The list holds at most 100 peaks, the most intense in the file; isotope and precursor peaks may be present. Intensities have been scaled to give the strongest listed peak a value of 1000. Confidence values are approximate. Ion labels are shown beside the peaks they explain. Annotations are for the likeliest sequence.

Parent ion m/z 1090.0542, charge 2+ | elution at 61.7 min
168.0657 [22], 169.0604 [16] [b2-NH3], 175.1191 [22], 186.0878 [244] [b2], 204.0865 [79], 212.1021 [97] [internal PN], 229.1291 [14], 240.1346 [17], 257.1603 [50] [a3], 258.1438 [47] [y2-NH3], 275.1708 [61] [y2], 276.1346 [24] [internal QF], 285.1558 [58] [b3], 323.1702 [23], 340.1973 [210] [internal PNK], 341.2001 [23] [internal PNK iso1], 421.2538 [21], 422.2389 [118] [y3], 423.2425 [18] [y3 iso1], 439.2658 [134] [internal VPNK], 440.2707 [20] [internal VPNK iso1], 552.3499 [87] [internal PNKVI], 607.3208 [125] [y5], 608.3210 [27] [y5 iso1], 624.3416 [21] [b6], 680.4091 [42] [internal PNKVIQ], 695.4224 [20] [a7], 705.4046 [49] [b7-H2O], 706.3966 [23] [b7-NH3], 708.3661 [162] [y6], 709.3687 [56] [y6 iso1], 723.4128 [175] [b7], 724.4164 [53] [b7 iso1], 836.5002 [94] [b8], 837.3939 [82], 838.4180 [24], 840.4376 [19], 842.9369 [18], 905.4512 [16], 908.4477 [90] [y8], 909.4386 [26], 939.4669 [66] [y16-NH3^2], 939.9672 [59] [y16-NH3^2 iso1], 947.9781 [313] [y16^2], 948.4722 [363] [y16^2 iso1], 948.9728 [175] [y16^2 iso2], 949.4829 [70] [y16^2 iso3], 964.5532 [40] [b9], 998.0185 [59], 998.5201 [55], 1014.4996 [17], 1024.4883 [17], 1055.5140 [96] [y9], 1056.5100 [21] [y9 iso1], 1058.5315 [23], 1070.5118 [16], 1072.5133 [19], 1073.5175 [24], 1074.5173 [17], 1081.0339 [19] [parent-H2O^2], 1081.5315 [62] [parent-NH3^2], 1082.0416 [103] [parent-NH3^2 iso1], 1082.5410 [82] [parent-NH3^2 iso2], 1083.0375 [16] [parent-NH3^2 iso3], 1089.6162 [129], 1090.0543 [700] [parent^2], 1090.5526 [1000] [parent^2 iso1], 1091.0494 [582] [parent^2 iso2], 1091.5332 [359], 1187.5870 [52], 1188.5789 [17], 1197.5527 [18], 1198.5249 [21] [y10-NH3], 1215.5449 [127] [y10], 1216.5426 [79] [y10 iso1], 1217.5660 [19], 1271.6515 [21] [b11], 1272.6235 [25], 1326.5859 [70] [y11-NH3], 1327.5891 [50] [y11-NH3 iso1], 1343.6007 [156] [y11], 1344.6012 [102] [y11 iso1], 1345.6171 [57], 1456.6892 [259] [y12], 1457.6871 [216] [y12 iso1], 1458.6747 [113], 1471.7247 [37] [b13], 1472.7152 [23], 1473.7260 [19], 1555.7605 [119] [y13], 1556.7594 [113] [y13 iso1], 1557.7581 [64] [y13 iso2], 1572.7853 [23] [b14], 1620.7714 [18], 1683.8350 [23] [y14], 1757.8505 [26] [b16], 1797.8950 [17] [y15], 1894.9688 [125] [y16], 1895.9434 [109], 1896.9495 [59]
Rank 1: ANVPNKVIQC[Carbamidomethyl]FAETGQFQK
Probability correct: 99%
Next best: none found
Modifications: carbamidomethylation on C10
Chemical formula: C96H151N27O29S
Precursor mass error: +2.1 ppm
Matched intensity: 82%
Bonds covered: 14 of 18
From protein: Clathrin heavy chain (100114717, A0A7M7LK07)
Order taken from the database: A1-N2, A12-E13, G15-Q16, Q18-K19

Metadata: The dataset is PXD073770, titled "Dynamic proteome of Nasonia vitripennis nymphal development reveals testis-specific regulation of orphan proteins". Organism of origin: Nasonia vitripennis. Proteolytic enzyme: trypsin. The instrument was Q Exactive HF.